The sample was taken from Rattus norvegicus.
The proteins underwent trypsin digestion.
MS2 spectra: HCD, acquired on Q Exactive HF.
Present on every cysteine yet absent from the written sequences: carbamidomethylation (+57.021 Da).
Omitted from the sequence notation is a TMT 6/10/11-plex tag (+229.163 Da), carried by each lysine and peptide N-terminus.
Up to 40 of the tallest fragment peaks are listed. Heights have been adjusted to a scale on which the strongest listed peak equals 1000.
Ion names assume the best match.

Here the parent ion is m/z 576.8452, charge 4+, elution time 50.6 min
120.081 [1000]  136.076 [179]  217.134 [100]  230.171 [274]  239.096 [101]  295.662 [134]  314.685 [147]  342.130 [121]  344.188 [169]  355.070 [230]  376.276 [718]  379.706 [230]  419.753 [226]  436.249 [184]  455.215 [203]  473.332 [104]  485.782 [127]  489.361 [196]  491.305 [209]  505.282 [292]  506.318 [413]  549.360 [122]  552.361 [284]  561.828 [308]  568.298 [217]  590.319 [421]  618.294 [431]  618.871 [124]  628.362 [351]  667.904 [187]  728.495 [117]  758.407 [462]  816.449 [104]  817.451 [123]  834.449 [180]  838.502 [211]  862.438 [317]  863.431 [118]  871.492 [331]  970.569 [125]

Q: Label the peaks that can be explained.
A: 376.28: y1, 491.31: y2, 628.36: y3, 314.69: y3++, 838.50: y5, 419.75: y5++, 505.28: y7++, 561.83: y8++, 667.90: y10++, 590.32: b3, 758.41: b5, 871.49: b6, 970.57: b7, 230.17: intact tag

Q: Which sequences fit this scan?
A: SLCPALVVILGNPIHDK
Reliability: confident, 99%